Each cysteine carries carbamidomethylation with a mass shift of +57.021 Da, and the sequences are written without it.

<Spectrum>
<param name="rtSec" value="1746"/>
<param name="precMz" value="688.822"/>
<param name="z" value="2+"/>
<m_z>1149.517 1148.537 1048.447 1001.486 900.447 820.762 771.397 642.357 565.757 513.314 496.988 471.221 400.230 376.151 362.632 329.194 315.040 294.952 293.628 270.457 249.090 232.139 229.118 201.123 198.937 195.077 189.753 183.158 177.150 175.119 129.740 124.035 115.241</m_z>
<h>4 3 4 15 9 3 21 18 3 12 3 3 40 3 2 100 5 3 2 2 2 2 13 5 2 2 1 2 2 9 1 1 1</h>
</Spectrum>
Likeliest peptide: VEM(+15.99)TEEELAPGR
Confidence: high
Calculated mass: 1375.6289 Da
Share of listed intensity explained: 87%
Taxon: Homo sapiens
Ions assigned:
175.119,y1
201.123,a2
229.118,b2
232.139,y2
249.090,internal M(+15.99)T
329.194,y3
376.151,b3
400.230,y4
513.314,y5
565.757,y10-H2O^2
642.357,y6
771.397,y7
900.447,y8
1001.486,y9
1048.447,b9
1148.537,y10

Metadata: This one is from Homo sapiens. Ions fragmented via HCD.